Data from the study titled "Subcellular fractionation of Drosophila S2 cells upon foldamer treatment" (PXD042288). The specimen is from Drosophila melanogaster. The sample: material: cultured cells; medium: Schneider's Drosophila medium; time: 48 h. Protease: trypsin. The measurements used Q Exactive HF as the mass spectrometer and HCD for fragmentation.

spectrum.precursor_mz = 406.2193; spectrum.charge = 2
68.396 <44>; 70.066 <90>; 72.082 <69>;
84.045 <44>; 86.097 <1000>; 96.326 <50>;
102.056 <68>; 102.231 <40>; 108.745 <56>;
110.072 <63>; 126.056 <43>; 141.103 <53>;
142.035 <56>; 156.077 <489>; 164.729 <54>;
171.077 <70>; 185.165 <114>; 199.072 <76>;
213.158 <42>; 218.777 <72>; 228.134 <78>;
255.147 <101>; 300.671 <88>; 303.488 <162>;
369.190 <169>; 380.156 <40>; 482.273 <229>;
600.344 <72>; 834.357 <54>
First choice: ESIINVH
Posterior probability: 99%
Other candidates: -
Modifications: none; Theoretical neutral mass: 810.4236 Da; Bonds covered: 4 of 6; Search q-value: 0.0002; Residues whose order the peaks leave open: E1-I3
What each peak is:
72.082: immonium V
84.045: immonium E-H2O
86.097: immonium L/I
102.056: a1
110.072: immonium H
156.077: y1
199.072: b2-H2O
228.134: int. IN
255.147: y2
369.190: y3
482.273: y4